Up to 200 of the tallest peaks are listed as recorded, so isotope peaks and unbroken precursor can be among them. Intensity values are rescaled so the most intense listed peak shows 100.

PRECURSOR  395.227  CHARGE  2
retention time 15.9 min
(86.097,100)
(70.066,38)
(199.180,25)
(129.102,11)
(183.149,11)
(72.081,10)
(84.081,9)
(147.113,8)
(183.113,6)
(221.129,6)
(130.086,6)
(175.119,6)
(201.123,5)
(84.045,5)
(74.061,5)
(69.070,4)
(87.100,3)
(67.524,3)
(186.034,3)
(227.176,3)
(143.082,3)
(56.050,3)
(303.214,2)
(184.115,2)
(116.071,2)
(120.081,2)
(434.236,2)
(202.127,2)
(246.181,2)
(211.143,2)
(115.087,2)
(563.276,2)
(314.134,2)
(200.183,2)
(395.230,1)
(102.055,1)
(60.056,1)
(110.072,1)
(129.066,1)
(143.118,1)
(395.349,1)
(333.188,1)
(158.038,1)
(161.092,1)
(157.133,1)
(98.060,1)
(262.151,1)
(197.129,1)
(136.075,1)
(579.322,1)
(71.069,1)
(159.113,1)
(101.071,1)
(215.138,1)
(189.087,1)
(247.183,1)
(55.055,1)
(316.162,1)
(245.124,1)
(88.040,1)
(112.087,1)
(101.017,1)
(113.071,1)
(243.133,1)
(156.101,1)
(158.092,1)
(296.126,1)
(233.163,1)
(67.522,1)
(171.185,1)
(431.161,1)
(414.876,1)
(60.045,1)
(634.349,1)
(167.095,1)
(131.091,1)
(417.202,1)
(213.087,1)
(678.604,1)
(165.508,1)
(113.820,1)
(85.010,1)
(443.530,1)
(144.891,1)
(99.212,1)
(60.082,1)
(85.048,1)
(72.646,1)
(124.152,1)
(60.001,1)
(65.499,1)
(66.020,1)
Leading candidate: ILETASR (0.98)
Elemental formula: C33H60N10O12 | Monoisotopic mass: 788.4392 Da | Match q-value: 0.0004 | Protein match: Uncharacterized protein (BG04_869, A0A0B6ATW5) | Protein positions: 10-16 | Neutral mass: 788.439 Da | Order not shown by the fragments: none
Peak annotations: 175.12 -> y1+ | 262.15 -> y2+ | 333.19 -> y3+ | 434.24 -> y4+ | 563.28 -> y5+ | 227.18 -> b2+ | 158.09 -> y1-NH3+ | 245.12 -> y2-NH3+ | 316.16 -> y3-NH3+ | 199.18 -> a2+ | 215.14 -> int. LE-CO | 243.13 -> int. LE | 60.05 -> imm(S) | 74.06 -> imm(T) | 84.05 -> imm(E-H2O) | 86.10 -> imm(L/I) | 102.06 -> imm(E) | 112.09 -> imm(R-NH3) | 85.05 -> imm(E-H2O) isotope | 87.10 -> imm(L/I) isotope | 200.18 -> a2+ isotope

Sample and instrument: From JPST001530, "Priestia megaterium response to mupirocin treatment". The biological source of the sample is Priestia megaterium NBRC 15308 = ATCC 14581. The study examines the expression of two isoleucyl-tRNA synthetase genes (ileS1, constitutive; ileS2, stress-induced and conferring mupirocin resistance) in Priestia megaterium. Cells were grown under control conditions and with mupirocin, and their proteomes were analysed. Experimental condition: strain: NBRC 15308 (ATCC 14581). Enzymatic digestion was performed using trypsin. The mass spectrometer was Q Exactive.